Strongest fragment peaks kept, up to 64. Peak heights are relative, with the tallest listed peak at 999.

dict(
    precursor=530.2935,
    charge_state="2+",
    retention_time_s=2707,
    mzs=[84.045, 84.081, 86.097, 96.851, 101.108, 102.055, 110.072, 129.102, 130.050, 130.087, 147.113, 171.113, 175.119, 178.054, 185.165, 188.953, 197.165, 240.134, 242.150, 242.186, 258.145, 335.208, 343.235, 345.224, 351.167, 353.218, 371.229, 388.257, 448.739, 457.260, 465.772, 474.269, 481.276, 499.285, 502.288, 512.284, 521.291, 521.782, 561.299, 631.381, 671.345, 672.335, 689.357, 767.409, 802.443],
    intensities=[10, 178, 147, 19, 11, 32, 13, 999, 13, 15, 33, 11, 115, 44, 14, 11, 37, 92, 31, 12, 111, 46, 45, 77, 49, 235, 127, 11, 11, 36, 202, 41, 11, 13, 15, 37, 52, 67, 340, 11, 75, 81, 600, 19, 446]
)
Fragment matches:
  175.119 y1 +R
  345.224 y3 +AV
  474.269 y4 +E
  561.299 y5 +S
  689.357 y6 +Q
  802.443 y7 +L
  465.772 y8(2+) +K
  130.050 b1 +(ac)-S
  258.145 b2 +K
  371.229 b3 +L
  499.285 b4 +Q
  671.345 y6-18
  672.335 y6-17
  457.260 y8-17(2+)
  240.134 b2-18
  353.218 b3-18
  481.276 b4-18
  102.055 a1
  343.235 a3
  521.291 p-18(2+)
  521.782 p-17(2+)
  171.113 AV internal
  242.150 LQ internal
  242.186 KL internal
  84.045 imm. E-18
  84.081 imm. K-17
  86.097 imm. L/I
  101.108 imm. K
Possible sequences:
  (ac)-SKLQSEAVR, confident
Modifications: acetylation on the N-terminus
Molecular formula: C44H78N14O16
Mass error: +0.4 ppm
Explained intensity: 70%
Measured neutral mass: 1058.572 Da

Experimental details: Sample species: Arabidopsis thaliana. Protease for the digest: trypsin. The experiment used Q Exactive as its mass spectrometer.